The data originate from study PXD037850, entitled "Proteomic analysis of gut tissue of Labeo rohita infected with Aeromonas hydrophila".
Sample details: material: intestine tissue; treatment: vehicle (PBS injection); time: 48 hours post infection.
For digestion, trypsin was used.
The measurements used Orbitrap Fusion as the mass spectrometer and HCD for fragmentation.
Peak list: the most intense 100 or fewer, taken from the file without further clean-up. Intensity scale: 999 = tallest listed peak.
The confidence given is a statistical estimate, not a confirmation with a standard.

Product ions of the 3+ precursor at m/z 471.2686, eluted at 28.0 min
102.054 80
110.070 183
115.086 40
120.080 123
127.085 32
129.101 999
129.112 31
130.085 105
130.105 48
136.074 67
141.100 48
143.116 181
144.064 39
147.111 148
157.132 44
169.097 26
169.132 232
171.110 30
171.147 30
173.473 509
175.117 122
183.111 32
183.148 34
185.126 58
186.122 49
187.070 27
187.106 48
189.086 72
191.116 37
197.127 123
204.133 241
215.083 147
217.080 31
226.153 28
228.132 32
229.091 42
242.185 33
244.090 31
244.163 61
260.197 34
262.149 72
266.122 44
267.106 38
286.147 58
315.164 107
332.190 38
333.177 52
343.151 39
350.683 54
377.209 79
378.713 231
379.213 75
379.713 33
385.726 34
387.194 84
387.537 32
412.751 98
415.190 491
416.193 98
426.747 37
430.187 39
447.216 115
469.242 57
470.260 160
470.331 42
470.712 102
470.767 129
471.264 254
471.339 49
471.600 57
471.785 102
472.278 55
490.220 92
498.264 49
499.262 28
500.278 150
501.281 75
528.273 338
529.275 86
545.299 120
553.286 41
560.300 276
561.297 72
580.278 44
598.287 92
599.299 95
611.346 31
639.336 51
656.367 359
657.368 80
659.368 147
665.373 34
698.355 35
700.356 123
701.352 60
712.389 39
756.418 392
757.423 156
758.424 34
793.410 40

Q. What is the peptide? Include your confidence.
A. REEIKPVLNEGK
Reliability: confident

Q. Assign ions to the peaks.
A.
102.05: immonium E
129.10: y1-H2O
129.11: a1
130.09: y1-NH3
130.11: y1-H2O iso1
147.11: y1
186.12: y2-H2O
187.11: y2-NH3
204.13: y2
286.15: b2
315.16: y3-H2O
333.18: y3
378.71: y7 2+
379.21: y7 2+ iso1
379.71: y7 2+ iso2
387.19: a3
415.19: b3
416.19: b3 iso1
426.75: b7 2+
430.19: y4-NH3
447.22: y4
471.26: precursor 3+
471.60: precursor 3+ iso1
500.28: a4
501.28: a4 iso1
528.27: b4
529.28: b4 iso1
560.30: y5
639.34: b5-NH3
656.37: b5
657.37: b5 iso1
659.37: y6
756.42: y7
757.42: y7 iso1
758.42: y7 iso2

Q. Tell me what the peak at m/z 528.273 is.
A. The peak at m/z 528.273 is assigned to b4, which represents the first 4 residues (REEI), charge 1+.

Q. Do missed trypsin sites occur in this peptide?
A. Count: 1. Location: after R1.

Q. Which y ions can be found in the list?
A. y1, y2, y3, y4, y5, y6 and y7.

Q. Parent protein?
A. Filamin-B (H4Q32_023159, A0ABQ8M7X5), residues 255 to 266.